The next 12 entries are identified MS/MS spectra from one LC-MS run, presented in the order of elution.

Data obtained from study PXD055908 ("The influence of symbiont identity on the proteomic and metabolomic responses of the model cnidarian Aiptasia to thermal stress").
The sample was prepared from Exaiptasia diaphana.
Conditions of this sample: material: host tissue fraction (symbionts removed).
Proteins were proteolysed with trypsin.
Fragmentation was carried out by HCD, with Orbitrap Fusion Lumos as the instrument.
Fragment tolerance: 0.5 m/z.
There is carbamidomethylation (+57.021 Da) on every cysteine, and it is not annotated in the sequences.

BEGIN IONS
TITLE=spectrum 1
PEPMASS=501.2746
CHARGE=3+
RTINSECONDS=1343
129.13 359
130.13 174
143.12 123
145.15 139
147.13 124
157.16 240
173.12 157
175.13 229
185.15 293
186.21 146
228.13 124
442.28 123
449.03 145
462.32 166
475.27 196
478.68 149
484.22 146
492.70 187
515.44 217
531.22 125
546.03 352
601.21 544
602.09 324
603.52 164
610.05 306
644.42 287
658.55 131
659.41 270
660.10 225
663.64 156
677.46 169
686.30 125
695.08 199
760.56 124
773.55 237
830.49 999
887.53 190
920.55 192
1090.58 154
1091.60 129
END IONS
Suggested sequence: LAVQGLTTDKHYR (99%)
Mods: none; Chemical formula: C66H108N20O20; Theoretical neutral mass: 1500.8049 Da; Precursor mass error: -1.9 ppm; Share of listed intensity explained: 29%; Protein: Uncharacterized protein (A0A913XQA7); Species: Exaiptasia diaphana
Annotation: y1 (175.13), y3 (475.27), y7 (920.55), y9 (1090.58), y9++ (546.03), y10++ (610.05), y11++ (659.41), y12++ (695.08), b2 (185.15), a2 or y1-H2O (157.16), y9 isotope (1091.60)

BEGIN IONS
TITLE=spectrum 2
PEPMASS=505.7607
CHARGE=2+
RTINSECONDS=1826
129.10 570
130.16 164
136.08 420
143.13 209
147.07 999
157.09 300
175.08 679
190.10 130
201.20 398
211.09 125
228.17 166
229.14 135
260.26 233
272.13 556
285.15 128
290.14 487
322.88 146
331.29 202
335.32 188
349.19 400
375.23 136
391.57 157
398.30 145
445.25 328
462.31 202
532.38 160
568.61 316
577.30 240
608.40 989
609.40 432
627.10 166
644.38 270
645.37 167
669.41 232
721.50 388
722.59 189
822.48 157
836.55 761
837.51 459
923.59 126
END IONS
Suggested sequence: SSDIYNALK (99%)
Mods: none; Chemical formula: C44H71N11O16; Theoretical neutral mass: 1009.5080 Da; Precursor mass error: -1.2 ppm; Share of listed intensity explained: 67%; Protein: GST C-terminal domain-containing protein (A0A913XD48); Species: Exaiptasia diaphana
Annotation: y2 (260.26), y3 (331.29), y4 (445.25), y5 (608.40), y6 (721.50), y7 (836.55), y8 (923.59), y8++ (462.31), b2 (175.08), b3 (290.14), y1-H2O (129.10), b2-H2O (157.09), b3-H2O (272.13), a4 (375.23), y1 or a2 (147.07), imm. Y (136.08), y5 isotope (609.40), y6 isotope (722.59), y7 isotope (837.51)

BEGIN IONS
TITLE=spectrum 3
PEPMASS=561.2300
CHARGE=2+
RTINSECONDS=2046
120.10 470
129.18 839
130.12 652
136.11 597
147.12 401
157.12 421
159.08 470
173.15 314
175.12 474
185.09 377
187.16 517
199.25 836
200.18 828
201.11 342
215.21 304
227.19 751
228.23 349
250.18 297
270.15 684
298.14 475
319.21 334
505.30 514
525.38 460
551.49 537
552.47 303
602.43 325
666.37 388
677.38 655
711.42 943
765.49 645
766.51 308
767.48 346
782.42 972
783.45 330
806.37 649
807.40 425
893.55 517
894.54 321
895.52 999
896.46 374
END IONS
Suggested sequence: EWEGDWGDK (99%)
Mods: none; Chemical formula: C50H64N12O18; Theoretical neutral mass: 1120.4462 Da; Precursor mass error: -0.6 ppm; Share of listed intensity explained: 23%
Annotation: y1 (147.12), y3 (319.21), y4 (505.30), y6 (677.38), y7 (806.37), y1-H2O (129.18), b2-H2O (298.14), imm. W (159.08), y7 isotope (807.40)

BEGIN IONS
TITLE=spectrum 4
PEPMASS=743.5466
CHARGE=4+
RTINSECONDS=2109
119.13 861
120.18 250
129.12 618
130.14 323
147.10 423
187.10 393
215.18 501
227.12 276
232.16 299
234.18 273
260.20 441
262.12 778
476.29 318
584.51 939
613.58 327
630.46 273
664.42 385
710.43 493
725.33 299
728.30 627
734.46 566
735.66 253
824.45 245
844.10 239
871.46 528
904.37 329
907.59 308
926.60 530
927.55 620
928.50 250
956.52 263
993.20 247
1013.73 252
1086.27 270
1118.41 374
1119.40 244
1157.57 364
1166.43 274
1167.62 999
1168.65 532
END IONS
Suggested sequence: TCVDTCGEGCKDHFGEFM[+15.9949]CSTSEIK (90%)
Mods: oxidation on M18; Chemical formula: C119H183N33O46S5; Theoretical neutral mass: 2970.1599 Da; Precursor mass error: -0.9 ppm; Share of listed intensity explained: 30%; Protein: Uncharacterized protein (A0A913WSA1); Species: Exaiptasia diaphana
Annotation: y1 (147.10), y2 (260.20), y4 (476.29), y6 (664.42), y7 (824.45), y9 (1118.41), y23+++ (904.37), b2 (262.12), b16++ (927.55), y1-H2O (129.12), a2 (234.18), y9 isotope (1119.40)

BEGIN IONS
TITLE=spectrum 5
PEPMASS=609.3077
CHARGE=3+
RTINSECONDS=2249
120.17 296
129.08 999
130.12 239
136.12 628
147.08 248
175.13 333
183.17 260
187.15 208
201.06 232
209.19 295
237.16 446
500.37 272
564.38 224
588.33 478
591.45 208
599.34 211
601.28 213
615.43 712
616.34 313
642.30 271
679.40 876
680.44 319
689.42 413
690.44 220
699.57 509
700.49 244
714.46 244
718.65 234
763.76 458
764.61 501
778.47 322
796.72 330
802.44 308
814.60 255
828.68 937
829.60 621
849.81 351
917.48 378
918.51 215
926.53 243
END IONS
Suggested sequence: KFDDFQKDLTANEVR (99%)
Mods: none; Chemical formula: C80H124N22O27; Theoretical neutral mass: 1824.9006 Da; Precursor mass error: +0.4 ppm; Share of listed intensity explained: 21%; Protein: Spectrin alpha chain (A0A913XIN2); Species: Exaiptasia diaphana
Annotation: y1 (175.13), y5 (588.33), y6 (689.42), y7 (802.44), y8 (917.48), y12++ (718.65), y14++ (849.81), imm. F (120.17), y6 isotope (690.44), y8 isotope (918.51)

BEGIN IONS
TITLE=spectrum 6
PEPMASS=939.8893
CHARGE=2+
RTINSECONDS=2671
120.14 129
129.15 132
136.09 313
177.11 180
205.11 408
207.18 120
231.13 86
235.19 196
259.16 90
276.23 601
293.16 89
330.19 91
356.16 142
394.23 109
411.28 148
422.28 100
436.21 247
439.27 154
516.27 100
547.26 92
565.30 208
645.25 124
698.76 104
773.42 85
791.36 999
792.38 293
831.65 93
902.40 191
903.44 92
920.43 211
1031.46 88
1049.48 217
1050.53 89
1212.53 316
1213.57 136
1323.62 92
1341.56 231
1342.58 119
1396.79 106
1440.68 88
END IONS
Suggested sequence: GFAYVEYEEPEECEK (99%)
Mods: only the fixed ones; Chemical formula: C83H115N17O31S; Theoretical neutral mass: 1877.7666 Da; Precursor mass error: -1.3 ppm; Share of listed intensity explained: 80%; Protein: RRM domain-containing protein (A0A913Y9K3); Species: Exaiptasia diaphana
Annotation: y3 (436.21), y4 (565.30), y6 (791.36), y7 (920.43), y8 (1049.48), y9 (1212.53), y10 (1341.56), y11 (1440.68), b2 (205.11), b4 (439.27), y1-H2O (129.15), y4-H2O (547.26), y6-H2O (773.42), y8-H2O (1031.46), y8-H2O++ (516.27), y10-H2O (1323.62), a2 (177.11), a4 (411.28), y2-NH3 or b3-NH3 (259.16), y2 or b3 (276.23), y7-H2O or y14-H2O++ (902.40), imm. F (120.14), imm. Y (136.09), y6 isotope (792.38), y8 isotope (1050.53), y9 isotope (1213.57), y10 isotope (1342.58)

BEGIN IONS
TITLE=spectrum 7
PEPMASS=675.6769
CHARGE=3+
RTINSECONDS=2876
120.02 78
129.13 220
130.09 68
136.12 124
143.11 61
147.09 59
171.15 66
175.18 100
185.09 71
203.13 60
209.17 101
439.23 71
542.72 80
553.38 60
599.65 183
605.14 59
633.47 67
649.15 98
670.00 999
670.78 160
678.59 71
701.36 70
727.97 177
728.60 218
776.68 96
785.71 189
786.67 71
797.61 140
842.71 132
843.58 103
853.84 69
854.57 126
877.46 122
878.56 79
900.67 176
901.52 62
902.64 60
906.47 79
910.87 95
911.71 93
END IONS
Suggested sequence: QPDDDTGVNGIVLLCRPR (99%)
Mods: only the fixed ones; Chemical formula: C84H141N27O29S; Theoretical neutral mass: 2024.0109 Da; Precursor mass error: -1.0 ppm; Share of listed intensity explained: 50%; Protein: Vitelline membrane outer layer protein 1 homolog (A0A913WQK0); Species: Exaiptasia diaphana
Annotation: y1 (175.18), y5 (701.36), y10++ (599.65), y11++ (649.15), y13++ (727.97), y14++ (785.71), y15++ (842.71), y16++ (900.67), b16++ (877.46), y14-H2O++ (776.68), b2-NH3 (209.17), b4-NH3 (439.23), p-H2O+++ (670.00)

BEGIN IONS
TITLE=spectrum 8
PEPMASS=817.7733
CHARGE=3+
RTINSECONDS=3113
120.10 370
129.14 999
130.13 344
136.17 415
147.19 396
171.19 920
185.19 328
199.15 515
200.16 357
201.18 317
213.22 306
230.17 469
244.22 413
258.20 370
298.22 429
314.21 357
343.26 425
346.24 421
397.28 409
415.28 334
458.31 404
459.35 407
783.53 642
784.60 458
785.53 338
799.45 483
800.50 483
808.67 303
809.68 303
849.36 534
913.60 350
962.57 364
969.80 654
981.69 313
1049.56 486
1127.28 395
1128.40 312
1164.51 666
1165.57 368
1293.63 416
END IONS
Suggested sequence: VVDTVIEQLQNGEKDPQVIAQK (90%)
Mods: none; Chemical formula: C106H179N29O37; Theoretical neutral mass: 2450.3017 Da; Precursor mass error: -1.5 ppm; Share of listed intensity explained: 39%; Protein: Uncharacterized protein (A0A913XCN4); Species: Exaiptasia diaphana
Annotation: y1 (147.19), y3 (346.24), y4 (459.35), y4++ (230.17), y7 (783.53), y17++ (969.80), y20++ (1127.28), b2 (199.15), b3 (314.21), b4 (415.28), y1-H2O (129.14), b4-H2O (397.28), a2 (171.19)

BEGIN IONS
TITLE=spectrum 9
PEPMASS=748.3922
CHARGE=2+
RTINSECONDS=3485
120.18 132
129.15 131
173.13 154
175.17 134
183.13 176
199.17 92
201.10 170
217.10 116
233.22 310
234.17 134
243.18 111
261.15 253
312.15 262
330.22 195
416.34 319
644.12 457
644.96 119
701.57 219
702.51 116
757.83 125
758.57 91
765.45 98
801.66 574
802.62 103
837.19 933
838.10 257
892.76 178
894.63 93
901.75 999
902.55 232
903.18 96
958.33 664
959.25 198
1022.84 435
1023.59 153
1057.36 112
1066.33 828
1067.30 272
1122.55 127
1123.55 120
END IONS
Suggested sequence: IFINNEFVDAVSK (90%)
Mods: none; Chemical formula: C69H106N16O21; Theoretical neutral mass: 1494.7718 Da; Precursor mass error: -1.3 ppm; Share of listed intensity explained: 13%; Protein: Aldehyde dehydrogenase domain-containing protein (A0A913Y784); Species: Exaiptasia diaphana
Annotation: y7 (765.45), y8 (894.63), y10 (1122.55), b2 (261.15), y1-H2O (129.15), y2-NH3 (217.10), b2-H2O (243.18), a2 (233.22), imm. F (120.18)

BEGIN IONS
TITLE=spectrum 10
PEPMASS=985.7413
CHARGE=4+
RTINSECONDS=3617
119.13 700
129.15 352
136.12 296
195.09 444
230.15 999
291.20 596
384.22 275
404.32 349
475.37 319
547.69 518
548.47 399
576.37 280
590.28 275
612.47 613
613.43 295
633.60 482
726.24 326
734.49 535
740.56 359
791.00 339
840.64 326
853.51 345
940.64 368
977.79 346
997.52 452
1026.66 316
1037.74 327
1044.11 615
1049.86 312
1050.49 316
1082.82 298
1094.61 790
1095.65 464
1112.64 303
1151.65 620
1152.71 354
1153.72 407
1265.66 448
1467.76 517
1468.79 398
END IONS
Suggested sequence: TQGGTYSVGTGPIYDHTIQQGVVLSDNGPGSLQHALSGK (99%)
Mods: none; Chemical formula: C170H267N49O59; Theoretical neutral mass: 3938.9399 Da; Precursor mass error: -1.0 ppm; Share of listed intensity explained: 71%; Protein: MAM domain-containing protein (A0A913XHK4); Species: Exaiptasia diaphana
Annotation: y3 (291.20), y4 (404.32), y5 (475.37), y6 (612.47), y7 (740.56), y8 (853.51), y9 (940.64), y10 (997.52), y11 (1094.61), y12 (1151.65), y12++ (576.37), y13 (1265.66), y13++ (633.60), y15 (1467.76), y15++ (734.49), y16++ (791.00), y17++ (840.64), y23++ (1153.72), y31+++ (1049.86), y32+++ (1082.82), b2 (230.15), y1-H2O (129.15), b6-H2O (590.28), imm. Y (136.12), y6 isotope (613.43), y11 isotope (1095.65), y12 isotope (1152.71), y15 isotope (1468.79)

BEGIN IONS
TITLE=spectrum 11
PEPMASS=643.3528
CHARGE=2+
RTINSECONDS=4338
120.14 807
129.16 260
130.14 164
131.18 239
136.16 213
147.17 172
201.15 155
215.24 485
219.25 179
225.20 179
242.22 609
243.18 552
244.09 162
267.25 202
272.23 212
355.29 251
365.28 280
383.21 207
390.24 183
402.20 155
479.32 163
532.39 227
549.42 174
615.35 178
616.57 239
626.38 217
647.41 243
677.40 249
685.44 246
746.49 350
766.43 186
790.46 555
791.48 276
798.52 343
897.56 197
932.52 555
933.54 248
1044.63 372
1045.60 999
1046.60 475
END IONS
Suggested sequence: [-17.0265]-QLASILQDSLSK (99%)
Mods: cyclisation to pyroglutamate on the N-terminus; Chemical formula: C56H96N14O20; Theoretical neutral mass: 1284.6925 Da; Precursor mass error: -1.2 ppm; Share of listed intensity explained: 25%; Protein: Reverse transcriptase domain-containing protein (A0A913Y316); Species: Exaiptasia diaphana
Annotation: y1 (147.17), y5 (549.42), y6 (677.40), y7 (790.46), b2 (225.20), b4 (383.21), y1-H2O (129.16), y5-NH3 (532.39), b4-H2O (365.28), b5-NH3 (479.32), a4 (355.29), y7 isotope (791.48)

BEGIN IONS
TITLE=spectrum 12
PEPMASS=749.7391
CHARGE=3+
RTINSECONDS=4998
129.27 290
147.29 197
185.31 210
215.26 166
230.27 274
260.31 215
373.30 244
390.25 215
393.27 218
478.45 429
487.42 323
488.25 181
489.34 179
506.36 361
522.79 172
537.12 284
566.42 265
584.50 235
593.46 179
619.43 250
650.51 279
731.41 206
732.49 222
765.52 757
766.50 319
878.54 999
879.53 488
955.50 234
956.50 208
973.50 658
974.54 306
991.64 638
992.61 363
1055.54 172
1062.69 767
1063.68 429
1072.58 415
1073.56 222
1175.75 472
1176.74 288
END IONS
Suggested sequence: ELKNVCNDVLALLDNYLIK (99%)
Mods: only the fixed ones; Chemical formula: C100H167N25O31S; Theoretical neutral mass: 2246.1981 Da; Precursor mass error: -1.1 ppm; Share of listed intensity explained: 74%
Annotation: y1 (147.29), y2 (260.31), y3 (373.30), y5 (650.51), y6 (765.52), y7 (878.54), y8 (991.64), y9 (1062.69), y10 (1175.75), b8 (973.50), b8++ (487.42), b9 (1072.58), b9++ (537.12), b10++ (593.46), b5-H2O (566.42), b8-H2O (955.50), b9-NH3 (1055.54), a2 (215.26), b10-H2O++ or b5 (584.50), y6 isotope (766.50), y7 isotope (879.53), b8 isotope (974.54), y8 isotope (992.61), y9 isotope (1063.68), b9 isotope (1073.56), y10 isotope (1176.74)